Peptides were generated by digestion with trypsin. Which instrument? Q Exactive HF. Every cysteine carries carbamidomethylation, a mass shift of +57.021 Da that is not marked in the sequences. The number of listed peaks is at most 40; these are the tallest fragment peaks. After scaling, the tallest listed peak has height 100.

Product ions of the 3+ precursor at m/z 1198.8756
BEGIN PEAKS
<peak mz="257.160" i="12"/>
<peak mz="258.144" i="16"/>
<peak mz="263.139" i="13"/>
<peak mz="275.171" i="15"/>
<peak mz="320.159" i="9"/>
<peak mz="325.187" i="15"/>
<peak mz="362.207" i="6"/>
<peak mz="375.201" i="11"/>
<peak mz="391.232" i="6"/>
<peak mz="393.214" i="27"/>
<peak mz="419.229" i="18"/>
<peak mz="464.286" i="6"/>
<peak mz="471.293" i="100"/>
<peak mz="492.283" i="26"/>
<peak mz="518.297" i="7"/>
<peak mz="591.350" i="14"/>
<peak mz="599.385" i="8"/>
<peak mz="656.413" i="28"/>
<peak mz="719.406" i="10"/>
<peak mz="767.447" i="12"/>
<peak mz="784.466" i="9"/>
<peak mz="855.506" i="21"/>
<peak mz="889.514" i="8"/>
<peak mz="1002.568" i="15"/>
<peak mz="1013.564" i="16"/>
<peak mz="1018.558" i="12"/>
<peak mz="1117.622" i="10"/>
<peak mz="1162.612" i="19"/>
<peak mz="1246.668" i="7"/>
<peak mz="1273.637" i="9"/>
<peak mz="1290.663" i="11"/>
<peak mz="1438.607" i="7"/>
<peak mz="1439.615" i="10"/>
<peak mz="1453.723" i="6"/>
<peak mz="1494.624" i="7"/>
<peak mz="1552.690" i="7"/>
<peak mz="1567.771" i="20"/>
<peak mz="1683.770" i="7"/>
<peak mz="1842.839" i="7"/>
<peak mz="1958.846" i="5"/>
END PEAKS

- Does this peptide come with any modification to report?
  No reportable modification.

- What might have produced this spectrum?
  TKYVVQGLEVECACDCDGGYQCFAQGKPVQK [high]

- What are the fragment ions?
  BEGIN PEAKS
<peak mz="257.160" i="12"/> [y2-H2O]
<peak mz="258.144" i="16"/> [y2-NH3]
<peak mz="263.139" i="13"/> [int(YV)]
<peak mz="275.171" i="15"/> [y2]
<peak mz="320.159" i="9"/> [?]
<peak mz="325.187" i="15"/> [int(PVQ)]
<peak mz="362.207" i="6"/> [int(YVV)]
<peak mz="375.201" i="11"/> [b3-H2O]
<peak mz="391.232" i="6"/> [int(KYV)]
<peak mz="393.214" i="27"/> [b3]
<peak mz="419.229" i="18"/> [?]
<peak mz="464.286" i="6"/> [a4]
<peak mz="471.293" i="100"/> [y4]
<peak mz="492.283" i="26"/> [b4]
<peak mz="518.297" i="7"/> [?]
<peak mz="591.350" i="14"/> [b5]
<peak mz="599.385" i="8"/> [y5]
<peak mz="656.413" i="28"/> [y6]
<peak mz="719.406" i="10"/> [b6]
<peak mz="767.447" i="12"/> [y7-NH3]
<peak mz="784.466" i="9"/> [y7]
<peak mz="855.506" i="21"/> [y8]
<peak mz="889.514" i="8"/> [b8]
<peak mz="1002.568" i="15"/> [y9]
<peak mz="1013.564" i="16"/> [?]
<peak mz="1018.558" i="12"/> [b9]
<peak mz="1117.622" i="10"/> [b10]
<peak mz="1162.612" i="19"/> [y10]
<peak mz="1246.668" i="7"/> [b11]
<peak mz="1273.637" i="9"/> [y11-NH3]
<peak mz="1290.663" i="11"/> [y11]
<peak mz="1438.607" i="7"/> [y25 2+]
<peak mz="1439.615" i="10"/> [?]
<peak mz="1453.723" i="6"/> [y12]
<peak mz="1494.624" i="7"/> [?]
<peak mz="1552.690" i="7"/> [?]
<peak mz="1567.771" i="20"/> [y14]
<peak mz="1683.770" i="7"/> [?]
<peak mz="1842.839" i="7"/> [y16]
<peak mz="1958.846" i="5"/> [?]
END PEAKS

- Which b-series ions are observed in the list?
  b3, b4, b5, b6, b8, b9, b10 and b11.

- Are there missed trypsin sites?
  No cut occurred after K2, so the count is 1.